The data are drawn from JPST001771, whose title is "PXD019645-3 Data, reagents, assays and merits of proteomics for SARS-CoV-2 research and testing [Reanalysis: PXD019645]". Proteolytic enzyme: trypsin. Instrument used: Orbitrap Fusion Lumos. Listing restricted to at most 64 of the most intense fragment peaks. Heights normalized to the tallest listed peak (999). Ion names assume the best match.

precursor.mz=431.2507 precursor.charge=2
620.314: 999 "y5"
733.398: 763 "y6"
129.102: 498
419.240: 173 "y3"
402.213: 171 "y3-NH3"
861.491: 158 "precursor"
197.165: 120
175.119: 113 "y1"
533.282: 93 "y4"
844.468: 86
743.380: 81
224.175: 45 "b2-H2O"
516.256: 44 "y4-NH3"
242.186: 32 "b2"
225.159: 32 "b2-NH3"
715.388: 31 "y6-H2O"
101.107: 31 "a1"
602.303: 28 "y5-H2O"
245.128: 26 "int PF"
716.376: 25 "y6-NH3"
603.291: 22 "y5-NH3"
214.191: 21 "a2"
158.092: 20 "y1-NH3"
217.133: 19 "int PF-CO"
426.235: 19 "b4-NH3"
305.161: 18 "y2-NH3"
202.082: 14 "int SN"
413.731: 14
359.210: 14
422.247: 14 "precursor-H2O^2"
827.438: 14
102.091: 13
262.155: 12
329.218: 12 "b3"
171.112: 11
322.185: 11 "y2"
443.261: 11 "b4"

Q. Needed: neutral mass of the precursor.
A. Result 860.487 Da; calc: (m/z − 1.00728) × 2.

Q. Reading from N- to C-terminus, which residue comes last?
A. R (arginine).

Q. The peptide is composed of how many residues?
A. A total of 7 residues.

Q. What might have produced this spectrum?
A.
* KLSNPFR [99%]

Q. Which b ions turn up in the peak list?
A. b2, b3 and b4.

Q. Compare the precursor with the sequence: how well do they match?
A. From the calculated m/z, 431.2507, an error of 0.0 ppm follows.

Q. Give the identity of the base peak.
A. The annotation at m/z 620.314 is y5, which stands for the last 5 residues (SNPFR), charge 1+.

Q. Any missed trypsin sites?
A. Missed cleavages: 1; C-terminal to K1.